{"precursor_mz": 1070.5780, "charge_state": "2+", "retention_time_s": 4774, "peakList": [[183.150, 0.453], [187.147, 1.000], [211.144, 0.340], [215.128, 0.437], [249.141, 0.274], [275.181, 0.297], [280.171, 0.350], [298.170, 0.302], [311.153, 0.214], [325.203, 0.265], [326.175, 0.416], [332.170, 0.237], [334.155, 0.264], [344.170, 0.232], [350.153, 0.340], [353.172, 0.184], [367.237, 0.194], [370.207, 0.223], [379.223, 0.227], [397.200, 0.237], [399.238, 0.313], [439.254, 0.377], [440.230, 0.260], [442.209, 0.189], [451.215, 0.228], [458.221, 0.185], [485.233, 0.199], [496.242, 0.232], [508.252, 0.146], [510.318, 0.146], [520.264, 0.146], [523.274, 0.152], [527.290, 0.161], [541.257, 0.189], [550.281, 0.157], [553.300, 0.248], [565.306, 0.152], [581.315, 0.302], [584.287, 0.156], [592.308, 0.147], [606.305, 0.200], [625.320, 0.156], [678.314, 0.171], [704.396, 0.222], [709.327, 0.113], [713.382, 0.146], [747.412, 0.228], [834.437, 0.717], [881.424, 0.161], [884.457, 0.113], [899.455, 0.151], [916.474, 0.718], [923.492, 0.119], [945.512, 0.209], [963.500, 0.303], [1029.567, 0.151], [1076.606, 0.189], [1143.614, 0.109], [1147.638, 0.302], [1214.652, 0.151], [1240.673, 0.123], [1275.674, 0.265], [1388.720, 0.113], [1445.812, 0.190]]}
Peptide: TISSPLIDVANLPDINTTAGK
Est. probability: 90%
Lower-ranked matches: -
Calculated mass: 2139.1423 Da
Mass error: -0.4 ppm
Share of listed intensity explained: 18%
Bond coverage: 6 of 20
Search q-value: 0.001
Protein match: Detergent sensitivity rescuer dtsR1 (Cgl0708, Q8NSG7)
Location: 2-22
Fragment matches: 187.15 is a2; 704.40 is y7; 899.46 is y9-NH3; 916.47 is y9; 963.50 is y19++; 1029.57 is y10; 1143.61 is y11; 1214.65 is y12

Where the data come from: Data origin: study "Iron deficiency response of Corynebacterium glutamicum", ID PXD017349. Source species: Corynebacterium glutamicum ATCC 13032. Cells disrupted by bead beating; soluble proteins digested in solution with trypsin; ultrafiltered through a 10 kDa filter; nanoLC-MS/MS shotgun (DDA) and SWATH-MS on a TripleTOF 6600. Sample conditions: strain: ATCC 13032; genotype: wild type; material: cells; medium: glucose minimal medium; time: late exponential phase; treatment: regular iron; dose: 36 µM iron. Protease used: trypsin. Acquisition was done on TripleTOF 6600.